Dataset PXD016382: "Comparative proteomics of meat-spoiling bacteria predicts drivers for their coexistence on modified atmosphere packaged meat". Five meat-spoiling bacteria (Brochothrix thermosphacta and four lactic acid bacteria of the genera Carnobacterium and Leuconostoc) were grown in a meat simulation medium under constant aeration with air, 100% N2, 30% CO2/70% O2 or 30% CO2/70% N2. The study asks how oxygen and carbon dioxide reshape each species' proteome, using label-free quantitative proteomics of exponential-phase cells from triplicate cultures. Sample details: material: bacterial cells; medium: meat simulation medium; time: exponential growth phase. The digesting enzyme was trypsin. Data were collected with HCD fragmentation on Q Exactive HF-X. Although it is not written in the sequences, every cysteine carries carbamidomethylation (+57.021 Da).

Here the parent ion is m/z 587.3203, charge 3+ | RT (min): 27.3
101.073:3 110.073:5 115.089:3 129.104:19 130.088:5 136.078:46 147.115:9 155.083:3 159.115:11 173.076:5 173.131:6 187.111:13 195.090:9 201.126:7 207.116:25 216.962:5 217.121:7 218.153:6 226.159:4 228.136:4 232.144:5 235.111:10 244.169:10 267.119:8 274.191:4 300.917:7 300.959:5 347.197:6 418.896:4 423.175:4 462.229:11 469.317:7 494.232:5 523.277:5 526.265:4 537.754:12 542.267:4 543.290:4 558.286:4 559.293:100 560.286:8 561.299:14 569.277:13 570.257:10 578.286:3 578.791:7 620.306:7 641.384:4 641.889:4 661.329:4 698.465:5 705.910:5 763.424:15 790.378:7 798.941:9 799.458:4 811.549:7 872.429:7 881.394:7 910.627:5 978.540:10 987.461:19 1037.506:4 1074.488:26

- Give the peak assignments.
  y1 +K: 147.12
y2 +P: 244.17
y4 +PK: 469.32
y6 +TK: 698.47
y7 +I: 811.55
y8 +V: 910.63
y11++ +QNE: 641.38
y12++ +E: 705.91
y13++ +D: 763.42
y14++ +A: 798.94
b2 +YA: 235.11
y1-H2O: 129.10
y1-NH3: 130.09
y2-H2O: 226.16
a2: 207.12
imm Q: 101.07
imm Y: 136.08
y11++ M+1: 641.89

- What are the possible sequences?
  #1 YADEQNEVITKPKPK | 0.99

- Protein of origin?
  DUF1129 domain-containing protein (BTBSAS_60091, A0A1D2JYV6, Brochothrix thermosphacta), residues 70 to 84.

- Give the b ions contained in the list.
  b2.